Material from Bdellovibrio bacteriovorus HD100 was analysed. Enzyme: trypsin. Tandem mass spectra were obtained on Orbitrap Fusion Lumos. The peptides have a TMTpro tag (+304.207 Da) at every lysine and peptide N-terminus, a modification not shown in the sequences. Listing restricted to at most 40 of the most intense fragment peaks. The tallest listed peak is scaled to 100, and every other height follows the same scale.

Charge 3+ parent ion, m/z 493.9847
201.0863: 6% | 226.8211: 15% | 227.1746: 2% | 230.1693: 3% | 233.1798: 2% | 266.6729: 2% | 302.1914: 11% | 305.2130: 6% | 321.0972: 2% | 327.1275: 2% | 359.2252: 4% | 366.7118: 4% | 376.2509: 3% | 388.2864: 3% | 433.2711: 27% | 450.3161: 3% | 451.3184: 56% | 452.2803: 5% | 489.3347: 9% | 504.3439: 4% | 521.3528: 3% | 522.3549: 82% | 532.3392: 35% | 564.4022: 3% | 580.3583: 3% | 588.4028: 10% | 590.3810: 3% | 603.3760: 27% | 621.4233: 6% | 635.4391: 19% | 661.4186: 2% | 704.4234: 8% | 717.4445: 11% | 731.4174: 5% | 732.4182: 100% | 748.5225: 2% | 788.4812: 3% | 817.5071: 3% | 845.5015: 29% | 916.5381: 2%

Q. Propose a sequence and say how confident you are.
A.
1. QVAELIAK - confident

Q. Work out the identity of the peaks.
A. AE internal (201.09), LI internal (227.17), cleaved tag (305.21), b1 (433.27), y1 (451.32), a2 (504.34), y2 (522.35), b2 (532.34), b3 (603.38), y3 (635.44), a4 (704.42), b4 (732.42), y4 (748.52), a5 (817.51), b5 (845.50)

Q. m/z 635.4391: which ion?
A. m/z 635.4391, ion y3, the last 3 residues (IAK), charge 1+.